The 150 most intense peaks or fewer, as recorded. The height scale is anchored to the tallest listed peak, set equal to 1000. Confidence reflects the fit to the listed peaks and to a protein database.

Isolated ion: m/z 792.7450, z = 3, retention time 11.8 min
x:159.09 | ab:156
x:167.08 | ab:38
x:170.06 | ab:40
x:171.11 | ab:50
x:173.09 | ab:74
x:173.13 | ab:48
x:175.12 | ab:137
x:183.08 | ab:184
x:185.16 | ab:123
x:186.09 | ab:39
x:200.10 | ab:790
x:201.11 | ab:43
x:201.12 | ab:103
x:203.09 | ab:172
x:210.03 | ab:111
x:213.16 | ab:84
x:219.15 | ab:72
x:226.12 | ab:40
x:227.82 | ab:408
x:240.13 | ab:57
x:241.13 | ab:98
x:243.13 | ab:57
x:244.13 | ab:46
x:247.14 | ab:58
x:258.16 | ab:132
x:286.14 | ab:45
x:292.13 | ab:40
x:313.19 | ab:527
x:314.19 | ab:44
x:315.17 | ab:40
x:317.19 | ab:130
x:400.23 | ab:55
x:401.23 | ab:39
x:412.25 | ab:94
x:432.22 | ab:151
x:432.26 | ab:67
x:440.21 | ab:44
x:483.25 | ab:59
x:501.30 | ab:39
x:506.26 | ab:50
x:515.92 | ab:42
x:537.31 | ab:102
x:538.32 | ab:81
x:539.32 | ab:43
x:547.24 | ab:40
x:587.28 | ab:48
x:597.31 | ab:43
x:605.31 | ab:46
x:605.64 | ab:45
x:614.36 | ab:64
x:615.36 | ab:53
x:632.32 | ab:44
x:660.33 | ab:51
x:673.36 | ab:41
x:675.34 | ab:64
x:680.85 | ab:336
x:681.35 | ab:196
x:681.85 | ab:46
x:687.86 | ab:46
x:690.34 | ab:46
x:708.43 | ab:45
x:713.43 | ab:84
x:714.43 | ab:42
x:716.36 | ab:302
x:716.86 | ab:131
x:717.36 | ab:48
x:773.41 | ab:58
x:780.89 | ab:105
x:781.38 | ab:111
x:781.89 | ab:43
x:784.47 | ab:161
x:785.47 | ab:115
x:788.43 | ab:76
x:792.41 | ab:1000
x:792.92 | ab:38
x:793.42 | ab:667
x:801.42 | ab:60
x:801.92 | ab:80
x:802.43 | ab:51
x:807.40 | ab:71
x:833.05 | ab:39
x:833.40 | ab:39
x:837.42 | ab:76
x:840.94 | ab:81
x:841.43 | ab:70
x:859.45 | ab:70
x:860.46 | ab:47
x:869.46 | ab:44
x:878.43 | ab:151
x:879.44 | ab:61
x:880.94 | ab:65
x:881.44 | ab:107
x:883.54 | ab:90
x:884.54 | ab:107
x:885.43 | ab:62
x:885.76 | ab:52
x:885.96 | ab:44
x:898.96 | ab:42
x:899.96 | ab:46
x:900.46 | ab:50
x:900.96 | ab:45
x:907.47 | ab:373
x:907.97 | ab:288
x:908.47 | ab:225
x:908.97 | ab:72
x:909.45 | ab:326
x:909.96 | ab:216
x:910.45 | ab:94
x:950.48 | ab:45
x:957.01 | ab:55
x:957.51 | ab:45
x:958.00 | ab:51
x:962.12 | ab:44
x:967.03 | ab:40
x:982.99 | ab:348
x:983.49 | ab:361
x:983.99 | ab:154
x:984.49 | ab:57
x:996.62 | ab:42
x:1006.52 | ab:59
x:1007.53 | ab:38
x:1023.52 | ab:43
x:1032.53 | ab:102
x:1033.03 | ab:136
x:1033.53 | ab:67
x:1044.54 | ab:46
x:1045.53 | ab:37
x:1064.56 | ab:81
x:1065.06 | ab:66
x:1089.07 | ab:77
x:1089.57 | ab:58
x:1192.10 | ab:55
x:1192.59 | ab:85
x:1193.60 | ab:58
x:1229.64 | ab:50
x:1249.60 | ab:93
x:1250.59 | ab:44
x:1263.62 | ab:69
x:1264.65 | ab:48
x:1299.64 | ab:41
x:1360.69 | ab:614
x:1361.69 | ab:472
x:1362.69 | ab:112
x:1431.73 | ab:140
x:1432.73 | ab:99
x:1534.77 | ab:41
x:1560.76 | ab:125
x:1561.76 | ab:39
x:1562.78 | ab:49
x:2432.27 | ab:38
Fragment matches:
173.13	int. SI-CO
175.12	y1
183.08	b2-NH3
185.16	int. LV-CO
200.10	b2
201.11	b2 13C
201.12	int. SI
213.16	int. LV
219.15	int. VF-CO
226.12	int. PAG
240.13	int. APA
243.13	int. IE
247.14	int. VF
292.13	int. FGS
313.19	b3
314.19	b3 13C
315.17	int. GEK
317.19	y3
412.25	b4
432.22	y4
483.25	int. PAGEK
547.24	y5
632.32	y12 2+
660.33	y6
680.85	y13 2+
681.35	y13 2+ 13C
681.85	y13 2+ 13C2
716.36	y14 2+
716.86	y14 2+ 13C
717.36	y14 2+ 13C2
780.89	y15 2+
781.38	y15 2+ 13C
781.89	y15 2+ 13C2
807.40	y7
837.42	y16 2+
878.43	y8
879.44	y8 13C
880.94	y17 2+
881.44	y17 2+ 13C
909.45	y18 2+
909.96	y18 2+ 13C
910.45	y18 2+ 13C2
982.99	y19 2+
983.49	y19 2+ 13C
983.99	y19 2+ 13C2
984.49	y19 2+ 13C3
1006.52	y9
1007.53	y9 13C
1023.52	y20-H2O 2+
1032.53	y20 2+
1033.03	y20 2+ 13C
1033.53	y20 2+ 13C2
1089.07	y21 2+
1089.57	y21 2+ 13C
1263.62	y12
1360.69	y13
1361.69	y13 13C
1362.69	y13 13C2
1431.73	y14
1432.73	y14 13C
1560.76	y15
1561.76	y15 13C
1562.78	y15 13C2
Match: AQLVFGSIEAPAGEKAFIDDAAR
Assignment confidence: very strong, 99%
PTMs: none | Precursor mass error: +0.4 ppm | Cleavages seen: 18 of 22 | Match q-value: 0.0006 | Measured neutral mass: 2375.213 Da

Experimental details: Cleavage enzyme: trypsin. Instrument for these spectra: Orbitrap Exploris 240.